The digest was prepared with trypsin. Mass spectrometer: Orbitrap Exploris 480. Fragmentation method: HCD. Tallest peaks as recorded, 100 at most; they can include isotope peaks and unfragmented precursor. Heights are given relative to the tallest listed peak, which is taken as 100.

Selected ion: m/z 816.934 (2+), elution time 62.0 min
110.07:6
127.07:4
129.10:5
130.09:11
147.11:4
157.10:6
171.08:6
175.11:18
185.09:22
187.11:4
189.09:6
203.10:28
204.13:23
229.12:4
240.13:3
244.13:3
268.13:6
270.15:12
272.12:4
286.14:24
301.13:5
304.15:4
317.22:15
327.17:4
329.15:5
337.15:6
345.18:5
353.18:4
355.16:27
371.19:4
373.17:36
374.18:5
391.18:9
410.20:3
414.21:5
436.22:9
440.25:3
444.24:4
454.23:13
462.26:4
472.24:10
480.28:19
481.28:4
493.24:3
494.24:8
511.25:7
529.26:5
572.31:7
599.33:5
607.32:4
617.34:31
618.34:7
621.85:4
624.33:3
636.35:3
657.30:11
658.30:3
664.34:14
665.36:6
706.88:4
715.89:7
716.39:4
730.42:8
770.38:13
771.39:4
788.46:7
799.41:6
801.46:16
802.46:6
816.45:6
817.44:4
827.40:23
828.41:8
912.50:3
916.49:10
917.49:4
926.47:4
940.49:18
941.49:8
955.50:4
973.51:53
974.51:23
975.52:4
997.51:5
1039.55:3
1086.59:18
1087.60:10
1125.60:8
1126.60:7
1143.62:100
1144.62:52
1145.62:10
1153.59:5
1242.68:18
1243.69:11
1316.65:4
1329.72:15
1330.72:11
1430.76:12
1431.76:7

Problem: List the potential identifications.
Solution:
1. TTTSVGLGDALHYLGK	99%

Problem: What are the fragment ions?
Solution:
immonium H 110.07
y1-H2O 129.10
y1-NH3 130.09
y1 147.11
internal VG 157.10
internal TS-H2O 171.08
a2 175.11
b2-H2O 185.09
y2-NH3 187.11
internal TS 189.09
b2 203.10
y2 204.13
internal SVG 244.13
b3-H2O 286.14
internal HY 301.13
b3 304.15
y3 317.22
internal TSVG 345.18
b4-H2O 373.17
b4-H2O isotope 374.18
b4 391.18
internal LHY 414.21
b5-H2O 472.24
y4 480.28
y4 isotope 481.28
b6-H2O 529.26
y11(2+) 572.31
y5 617.34
y5 isotope 618.34
y12(2+) 621.85
y13(2+) 665.36
y14-H2O(2+) 706.88
y14(2+) 715.89
y14(2+) isotope 716.39
y6 730.42
y7 801.46
y7 isotope 802.46
y8 916.49
y8 isotope 917.49
y9-H2O 955.50
y9 973.51
y9 isotope 974.51
y9 2nd isotope 975.52
y10 1086.59
y10 isotope 1087.60
y11-H2O 1125.60
y11-H2O isotope 1126.60
y11 1143.62
y11 isotope 1144.62
y11 2nd isotope 1145.62
b12 1153.59
y12 1242.68
y12 isotope 1243.69
b13 1316.65
y13 1329.72
y13 isotope 1330.72
y14 1430.76
y14 isotope 1431.76

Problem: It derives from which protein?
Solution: Formate--tetrahydrofolate ligase (fhs, A0A857DEV4), residues 74 to 89.

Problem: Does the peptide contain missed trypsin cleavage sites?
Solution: None were missed.

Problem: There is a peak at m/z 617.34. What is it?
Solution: For m/z 617.34, the assignment is y5: the last 5 residues (HYLGK), charge 1+.

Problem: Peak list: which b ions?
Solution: b2, b3, b4, b12 and b13.